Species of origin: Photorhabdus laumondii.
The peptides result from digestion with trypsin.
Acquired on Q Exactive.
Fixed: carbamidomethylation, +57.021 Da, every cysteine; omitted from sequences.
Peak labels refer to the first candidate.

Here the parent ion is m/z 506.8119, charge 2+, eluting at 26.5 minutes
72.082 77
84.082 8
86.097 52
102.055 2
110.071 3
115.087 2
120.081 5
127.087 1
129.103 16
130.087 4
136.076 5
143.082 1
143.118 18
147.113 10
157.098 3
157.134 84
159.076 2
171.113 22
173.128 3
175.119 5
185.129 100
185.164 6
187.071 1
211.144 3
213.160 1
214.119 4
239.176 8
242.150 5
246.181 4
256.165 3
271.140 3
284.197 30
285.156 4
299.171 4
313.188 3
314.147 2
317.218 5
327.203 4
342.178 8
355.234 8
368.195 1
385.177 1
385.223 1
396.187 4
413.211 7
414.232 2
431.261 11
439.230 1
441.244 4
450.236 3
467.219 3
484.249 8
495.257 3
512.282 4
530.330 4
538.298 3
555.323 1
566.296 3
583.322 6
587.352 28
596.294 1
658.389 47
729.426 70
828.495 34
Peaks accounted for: y1 = 147.113; y2 = 246.181; y3 = 317.218; y4 = 431.261; y5 = 530.330; y6 = 587.352; y7 = 658.389; y8 = 729.426; y9 = 828.495; b2 = 185.129; b3 = 284.197; b4 = 355.234; y1-H2O = 129.103; y1-NH3 = 130.087; y4-NH3 = 414.232; a2 = 157.134; internal AA-CO = 115.087; internal AA = 143.082; internal VA-CO = 143.118; internal GV = 157.098; internal VA = 171.113; internal LV-CO = 185.164; internal LV = 213.160; internal VN = 214.119; internal VAA = 242.150; internal GVN = 271.140; internal VNA = 285.156; internal VAAG = 299.171; internal AGVN = 342.178; Imm-V = 72.082; Imm-K-NH3 = 84.082; Imm-L/I = 86.097
Assignment: ALVAAGVNAVK
Estimated confidence: 99%
Modifications: none
Molecular formula: C45H81N13O13
Calculated mass: 1011.6077 Da
Precursor mass error: +1.5 ppm
Share of listed intensity explained: 86%
Backbone bonds with an ion: 9 of 10
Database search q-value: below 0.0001
Taxon: Photorhabdus laumondii
Neutral mass: 1011.609 Da
Order not fixed by the main ion series: A1-L2